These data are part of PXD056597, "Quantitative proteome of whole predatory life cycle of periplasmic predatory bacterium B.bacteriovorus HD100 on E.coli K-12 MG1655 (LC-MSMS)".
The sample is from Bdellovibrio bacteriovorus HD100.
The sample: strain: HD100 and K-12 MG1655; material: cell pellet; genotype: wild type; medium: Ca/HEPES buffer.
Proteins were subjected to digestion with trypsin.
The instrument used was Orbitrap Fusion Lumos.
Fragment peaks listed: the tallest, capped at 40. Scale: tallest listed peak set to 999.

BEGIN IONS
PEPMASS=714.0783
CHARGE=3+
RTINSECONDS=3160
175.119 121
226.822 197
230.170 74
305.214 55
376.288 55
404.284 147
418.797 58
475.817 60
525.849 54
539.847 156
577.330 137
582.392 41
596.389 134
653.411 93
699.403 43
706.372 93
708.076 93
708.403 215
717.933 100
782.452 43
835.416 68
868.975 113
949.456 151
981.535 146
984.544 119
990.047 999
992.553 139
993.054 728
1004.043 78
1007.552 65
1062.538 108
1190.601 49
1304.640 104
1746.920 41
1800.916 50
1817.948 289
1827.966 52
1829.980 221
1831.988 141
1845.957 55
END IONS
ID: (+304.21)-VK(+304.21)NQLNEETSTLR
Match confidence: firm, 99%
Modified residues: a TMTpro tag on the N-terminus and a TMTpro tag on K2
Formula: C79[13C]14H160N22[15N]4O30
Calculated monoisotopic mass: 2139.2145 Da
Share of listed intensity explained: 38%
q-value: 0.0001
Order taken from the database: T9-L12
Matched peaks: {"175.119": "y1", "305.214": "cleaved tag", "376.288": "a1", "404.284": "b1", "418.797": "b2²⁺", "475.817": "b3²⁺", "539.847": "b4²⁺", "577.330": "y5", "596.389": "b5²⁺", "653.411": "b6²⁺", "706.372": "y6", "708.076": "p-H2O³⁺", "708.403": "p-NH3³⁺", "717.933": "b7²⁺", "782.452": "b8²⁺", "835.416": "y7", "868.975": "y12²⁺", "949.456": "y8", "1062.538": "y9", "1190.601": "y10", "1304.640": "y11"}